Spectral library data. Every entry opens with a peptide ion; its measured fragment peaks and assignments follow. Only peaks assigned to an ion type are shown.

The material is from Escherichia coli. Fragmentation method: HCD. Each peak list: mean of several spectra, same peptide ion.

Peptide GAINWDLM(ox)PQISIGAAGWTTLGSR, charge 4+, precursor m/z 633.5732
262.1509 : 7% = y2
301.1286 : 9% = internal NW
313.1872 : 6% = internal IGAA
319.1723 : 19% = y3
339.2032 : 22% = internal PQI
356.1927 : 7% = b4
415.1950 : 6% = internal WDL
416.1541 : 7% = internal NWD
426.2352 : 10% = internal PQIS
432.2567 : 10% = y4
514.2772 : 6% = a5
525.2447 : 6% = b5-17
533.3049 : 20% = y5
542.2728 : 11% = b5
596.3382 : 7% = internal PQISIG
640.2754 : 6% = b6-17
657.2999 : 8% = b6
753.3562 : 10% = b7-17
770.3826 : 12% = b7
799.4274 : 7% = y16-17^2+
807.9329 : 9% = y16^2+
808.4299 : 14% = y16^2+ isotope
820.4314 : 36% = y7
859.4400 : 5% = y8-18
877.4535 : 100% = y8
948.4909 : 43% = y9
1019.5253 : 22% = y10
1058.5328 : 5% = y11-18
1059.5248 : 7% = y11-17
1076.5493 : 92% = y11
1189.6274 : 14% = y12
1276.6677 : 25% = y13
1389.7371 : 8% = y14
Confidence in the match: 90%
Other candidates: GAINWDLMP(ox)QISIGAAGWTTLGSR (prob. 10%)

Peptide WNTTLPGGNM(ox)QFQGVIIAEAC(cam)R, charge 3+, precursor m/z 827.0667
120.0813 : 100% = imm(F)
159.0918 : 67% = imm(W)
175.1193 : 56% = y1
183.1493 : 26% = internal LP-28
197.1283 : 16% = internal TL-18
211.1435 : 20% = internal LP
215.1389 : 16% = internal TL
216.0983 : 23% = internal NT
284.1012 : 19% = b2-17
301.1299 : 34% = b2
335.1494 : 16% = y2
384.1666 : 14% = b3-18
402.1771 : 17% = b3
406.1861 : 40% = y3
485.2138 : 24% = b4-18
535.2285 : 38% = y4
588.3155 : 15% = a5
598.2988 : 25% = b5-18
601.2401 : 25% = internal PGGNM(ox)Q
606.2676 : 90% = y5
616.3118 : 16% = b5
719.3518 : 87% = y6
832.4365 : 94% = y7
931.4968 : 16% = y8
932.4519 : 46% = y17^2+
988.5295 : 70% = y9
1116.5872 : 54% = y10
1117.5739 : 21% = y10 isotope
1263.6447 : 19% = y11
1264.6552 : 20% = y11 isotope
1391.6976 : 15% = y12
Confidence in the match: 99%

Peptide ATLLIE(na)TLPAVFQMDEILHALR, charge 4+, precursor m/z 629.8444
101.0709 : 16% = imm(Q)
102.0551 : 10% = imm(E)
110.0713 : 36% = imm(H)
120.0809 : 100% = imm(F)
141.1024 : 27% = internal PA-28
143.1181 : 18% = internal AV-28
145.0975 : 17% = a2
155.0817 : 11% = b2-18
169.0974 : 54% = internal PA
171.1130 : 14% = internal AV
173.0923 : 21% = b2
175.1191 : 58% = y1
187.1443 : 21% = internal TL-28
209.1040 : 11% = internal HA
215.1392 : 25% = internal TL
243.1340 : 18% = internal EI
245.0772 : 16% = internal DE
248.6535 : 23% = y4^2+
268.1659 : 69% = b3-18
276.1346 : 29% = internal FQ
286.1768 : 13% = b3
288.2040 : 14% = y2
359.2398 : 45% = y3
376.1184 : 11% = internal MDE
399.2622 : 10% = b4
479.2733 : 13% = y4-17
496.2995 : 76% = y4
604.3152 : 11% = y10-18^2+
604.8126 : 17% = y10-17^2+
609.3839 : 59% = y5
722.4676 : 23% = y6
849.5093 : 12% = a8
851.5099 : 32% = y7
877.5056 : 9% = b8
966.5389 : 43% = y8
1003.0126 : 18% = y17^2+
1097.5765 : 41% = y9
1208.6176 : 10% = y10-17
1225.6451 : 13% = y10
Confidence in the match: 99%

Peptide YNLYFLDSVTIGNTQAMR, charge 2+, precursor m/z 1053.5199
175.1194 : 23% = y1
197.1289 : 19% = internal TI-18
215.1391 : 46% = internal TI
228.1353 : 15% = internal NL
230.1143 : 19% = internal TQ
272.1637 : 13% = internal TIG
278.1140 : 85% = b2
311.1393 : 17% = internal YF
374.1704 : 13% = b3-17
391.1995 : 78% = b3
392.1970 : 14% = b3 isotope
701.3394 : 16% = b5
720.3561 : 15% = y6
777.3673 : 100% = y7
890.4523 : 26% = y8
991.5035 : 88% = y9
1090.5715 : 33% = y10
1177.6089 : 61% = y11
1292.6282 : 80% = y12
1405.7117 : 71% = y13
1552.7856 : 56% = y14
1715.8296 : 17% = y15
Confidence in the match: 99%

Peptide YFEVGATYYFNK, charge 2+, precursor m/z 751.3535
102.0549 : 16% = imm(E)
120.0809 : 62% = imm(F)
129.1024 : 35% = y1-18
130.0864 : 15% = y1-17
136.0759 : 100% = imm(Y)
147.1131 : 23% = y1
228.1344 : 35% = internal VGA
230.1134 : 7% = internal GAT
244.1296 : 7% = y2-17
261.1560 : 16% = y2
283.1443 : 78% = a2
311.1398 : 32% = b2
408.2244 : 15% = y3
571.2875 : 11% = y4
Confidence in the match: 99%